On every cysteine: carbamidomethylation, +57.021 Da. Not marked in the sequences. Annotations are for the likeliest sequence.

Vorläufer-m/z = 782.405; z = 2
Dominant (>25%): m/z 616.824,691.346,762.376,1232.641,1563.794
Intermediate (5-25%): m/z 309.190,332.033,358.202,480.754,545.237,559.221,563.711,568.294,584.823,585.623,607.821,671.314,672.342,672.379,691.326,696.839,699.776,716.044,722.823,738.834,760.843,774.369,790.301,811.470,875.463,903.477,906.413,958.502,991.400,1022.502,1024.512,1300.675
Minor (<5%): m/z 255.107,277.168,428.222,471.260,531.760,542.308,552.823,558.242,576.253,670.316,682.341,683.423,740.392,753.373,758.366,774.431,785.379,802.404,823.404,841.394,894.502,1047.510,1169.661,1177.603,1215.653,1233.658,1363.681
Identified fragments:
- y6, 691.346
- y7, 762.376
- y8, 875.463
- y9, 1022.502
- y10^2, 568.294
- y11, 1232.641
- y11^2, 616.824
- y12, 1363.681
- y12^2, 682.341
- b5, 542.308
- y8-CH4SO, 811.470
- y9-CH4SO, 958.502
- y11-CH4SO^2, 584.823
- y11-H2O^2, 607.821
- prec, 1563.794
- internal PTAM[+15.9949]Q, 545.237
Proposed sequence: ISMPIM[+15.9949]IAPTAM[+15.9949]QK
Chance of being right: 99%
PTMs: oxidation on M6 and oxidation on M12 | Formula: C67H118N16O20S3 | Calculated mass: 1562.7870 Da | Explained intensity: 56% | Bonds covered: 7 of 13 | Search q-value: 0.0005 | Order taken from the database: I1-S2, P9-K14

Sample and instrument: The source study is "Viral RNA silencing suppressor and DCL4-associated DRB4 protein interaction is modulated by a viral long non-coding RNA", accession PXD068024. The biological source of the sample is Nicotiana benthamiana. Digest: trypsin.